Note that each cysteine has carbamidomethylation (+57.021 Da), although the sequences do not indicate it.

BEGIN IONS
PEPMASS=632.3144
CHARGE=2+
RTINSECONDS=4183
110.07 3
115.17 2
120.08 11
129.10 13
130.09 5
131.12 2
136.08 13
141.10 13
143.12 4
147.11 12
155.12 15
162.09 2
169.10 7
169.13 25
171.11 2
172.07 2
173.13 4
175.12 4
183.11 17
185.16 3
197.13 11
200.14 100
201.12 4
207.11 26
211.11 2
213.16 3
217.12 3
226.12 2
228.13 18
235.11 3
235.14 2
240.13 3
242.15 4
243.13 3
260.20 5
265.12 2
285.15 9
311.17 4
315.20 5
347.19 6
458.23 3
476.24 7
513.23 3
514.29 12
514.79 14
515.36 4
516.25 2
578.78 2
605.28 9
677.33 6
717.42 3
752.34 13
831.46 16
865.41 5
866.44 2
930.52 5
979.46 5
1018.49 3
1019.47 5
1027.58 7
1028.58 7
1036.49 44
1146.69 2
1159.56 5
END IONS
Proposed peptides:
1. NIGNLFEEAEK (firm, 99%)
Modified residues: none
Chemical formula: C55H86N14O20
Calculated mass: 1262.6143 Da
Precursor mass error: -0.0 ppm
Cleavages seen: 7 of 10
Protein: Laminin subunit beta-1 (LAMB1, P07942)
Residues: 1245-1255
Organism: Homo sapiens
Fragment matches:
imm F	120.08
y1-H2O	129.10
y1-NH3	130.09
internal IG-CO	143.12
y1	147.11
internal IG	171.11
internal GN	172.07
a2	200.14
b2-NH3	211.11
b2	228.13
b3	285.15
y3	347.19
y4-H2O	458.23
y4	476.24
y5	605.28
y6	752.34
y9-H2O	1018.49
y9-NH3	1019.47
y9	1036.49

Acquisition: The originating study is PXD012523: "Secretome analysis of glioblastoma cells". The material is from Homo sapiens. The study asks which proteins glioblastoma cells secrete under hypoxia in a PERK-dependent way. Conditioned serum-free media from LN308 cells were collected after 72 h under hypoxia or normoxia, with or without the PERK inhibitor GSK2606414, and analysed by label-free shotgun proteomics. The sample: strain: LN308 glioblastoma cell line; material: conditioned medium (secretome); medium: serum-free DMEM; extract: ethanol-precipitated proteins, tryptic digest. The proteins underwent trypsin digestion. Instrument: Q Exactive, HCD.